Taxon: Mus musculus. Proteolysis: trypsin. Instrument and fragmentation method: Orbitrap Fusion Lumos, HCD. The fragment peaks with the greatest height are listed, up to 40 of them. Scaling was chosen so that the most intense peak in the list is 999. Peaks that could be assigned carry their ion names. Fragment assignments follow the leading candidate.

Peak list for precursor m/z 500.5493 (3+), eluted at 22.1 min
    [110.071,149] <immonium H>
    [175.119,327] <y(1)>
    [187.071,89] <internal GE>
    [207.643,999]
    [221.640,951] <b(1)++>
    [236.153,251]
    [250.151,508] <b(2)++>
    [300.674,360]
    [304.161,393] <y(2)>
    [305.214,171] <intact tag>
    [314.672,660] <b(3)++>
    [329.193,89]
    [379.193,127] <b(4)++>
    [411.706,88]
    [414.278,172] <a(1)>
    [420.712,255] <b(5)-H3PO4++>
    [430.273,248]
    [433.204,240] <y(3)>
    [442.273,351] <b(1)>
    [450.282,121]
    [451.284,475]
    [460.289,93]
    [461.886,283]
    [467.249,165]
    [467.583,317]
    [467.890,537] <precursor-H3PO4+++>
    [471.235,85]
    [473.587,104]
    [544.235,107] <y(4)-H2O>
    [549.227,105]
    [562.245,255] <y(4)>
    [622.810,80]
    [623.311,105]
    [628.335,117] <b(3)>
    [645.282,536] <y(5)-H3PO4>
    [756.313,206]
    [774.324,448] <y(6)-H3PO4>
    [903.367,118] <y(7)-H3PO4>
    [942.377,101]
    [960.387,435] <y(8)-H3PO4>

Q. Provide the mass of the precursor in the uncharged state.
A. Result 1498.626 Da; calc: (m/z − 1.00728) × 3.

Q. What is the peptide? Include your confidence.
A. {"[TMTpro]-HGEET[Phospho]EEER": 0.99}

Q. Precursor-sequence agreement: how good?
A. The deviation from the calculated m/z of 500.5493 is -0.1 ppm.

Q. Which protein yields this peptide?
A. Secretogranin-1 (Chgb, P16014), residues 399 to 407.